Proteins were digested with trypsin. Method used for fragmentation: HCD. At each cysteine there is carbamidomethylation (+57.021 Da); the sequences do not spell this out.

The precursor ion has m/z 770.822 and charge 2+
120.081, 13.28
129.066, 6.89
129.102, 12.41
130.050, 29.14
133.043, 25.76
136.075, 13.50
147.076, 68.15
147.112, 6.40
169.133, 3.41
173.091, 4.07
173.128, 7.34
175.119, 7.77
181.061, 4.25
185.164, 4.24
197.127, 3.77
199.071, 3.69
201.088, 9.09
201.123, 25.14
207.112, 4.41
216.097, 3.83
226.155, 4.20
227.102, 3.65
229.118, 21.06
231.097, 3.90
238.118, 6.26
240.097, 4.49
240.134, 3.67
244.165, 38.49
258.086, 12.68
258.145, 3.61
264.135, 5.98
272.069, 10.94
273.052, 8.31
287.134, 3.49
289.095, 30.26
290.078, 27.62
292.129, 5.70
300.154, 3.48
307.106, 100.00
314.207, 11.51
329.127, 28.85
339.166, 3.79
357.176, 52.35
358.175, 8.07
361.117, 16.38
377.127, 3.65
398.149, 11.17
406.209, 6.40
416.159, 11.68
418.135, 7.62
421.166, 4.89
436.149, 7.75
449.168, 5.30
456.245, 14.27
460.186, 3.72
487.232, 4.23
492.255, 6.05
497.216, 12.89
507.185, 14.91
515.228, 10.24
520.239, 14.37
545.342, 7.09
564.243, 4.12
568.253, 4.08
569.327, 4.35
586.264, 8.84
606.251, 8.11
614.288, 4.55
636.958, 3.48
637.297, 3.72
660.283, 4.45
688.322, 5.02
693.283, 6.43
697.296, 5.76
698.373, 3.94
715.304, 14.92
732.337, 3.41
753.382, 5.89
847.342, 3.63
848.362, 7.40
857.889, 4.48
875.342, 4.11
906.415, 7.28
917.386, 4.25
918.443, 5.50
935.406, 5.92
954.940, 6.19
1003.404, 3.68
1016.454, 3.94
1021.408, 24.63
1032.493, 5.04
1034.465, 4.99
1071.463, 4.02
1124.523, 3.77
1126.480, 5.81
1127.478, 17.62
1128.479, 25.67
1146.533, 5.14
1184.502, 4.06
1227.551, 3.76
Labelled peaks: 147.076 (y1); 307.106 (y2); 436.149 (y3); 507.185 (y4); 606.251 (y5); 693.283 (y6); 1021.408 (y9); 229.118 (b2); 357.176 (b3); 520.239 (b4); 848.362 (b7); 1034.465 (b9); 129.066 (y1-H2O); 130.050 (y1-NH3); 289.095 (y2-H2O); 290.078 (y2-NH3); 418.135 (y3-H2O); 1003.404 (y9-H2O); 339.166 (b3-H2O); 917.386 (b8-H2O); 1016.454 (b9-H2O); 201.123 (a2); 173.091 (internal AE-CO); 201.088 (internal AE); 240.134 (internal ASV-H2O); 258.145 (internal ASV); 264.135 (internal QY-CO); 292.129 (internal QY); 300.154 (internal VAE); 329.127 (internal PCA); 361.117 (internal AEC); 416.159 (internal PCAS); 460.186 (internal VAEC); 515.228 (internal PCASV); 586.264 (internal PCASVA); 133.043 (immonium C(cam)); 136.075 (immonium Y)
Best candidate: VEQYPCASVAECQ (confidence 99%)
Elemental formula: C63H97N17O24S2
Calculated mass: 1539.6334 Da
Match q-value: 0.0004
Observed mass: 1539.629 Da
Peptide ends: one end was not made by the enzyme